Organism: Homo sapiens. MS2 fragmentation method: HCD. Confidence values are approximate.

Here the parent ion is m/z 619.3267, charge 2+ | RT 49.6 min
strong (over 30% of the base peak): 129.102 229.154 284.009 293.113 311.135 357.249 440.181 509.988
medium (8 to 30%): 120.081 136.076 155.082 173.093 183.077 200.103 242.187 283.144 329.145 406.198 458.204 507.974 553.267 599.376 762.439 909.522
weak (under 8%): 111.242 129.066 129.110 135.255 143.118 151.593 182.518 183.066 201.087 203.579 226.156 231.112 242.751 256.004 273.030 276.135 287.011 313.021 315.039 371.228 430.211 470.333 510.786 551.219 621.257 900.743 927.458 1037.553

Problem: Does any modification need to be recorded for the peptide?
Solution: No, none to report.

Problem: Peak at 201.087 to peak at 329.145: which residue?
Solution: Observed 128.058, residue mass 128.059, matched to glutamine (Q).

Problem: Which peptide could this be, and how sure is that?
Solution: EAQFYEIKPL [0.99]

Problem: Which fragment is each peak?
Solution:
229.154  y2 +PL
357.249  y3 +K
470.333  y4 +I
599.376  y5 +E
762.439  y6 +Y
201.087  b2 +EA
329.145  b3 +Q
183.077  b2-H2O
311.135  b3-H2O
458.204  b4-H2O
173.093  a2
200.103  int AQ
226.156  int KP
242.187  int IK
276.135  int QF
293.113  int YE
371.228  int EIK
406.198  int YEI
440.181  int FYE
553.267  int FYEI
120.081  immonium F
136.076  immonium Y

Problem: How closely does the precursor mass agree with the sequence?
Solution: Against the calculated m/z of 619.3268, the error is -0.2 ppm.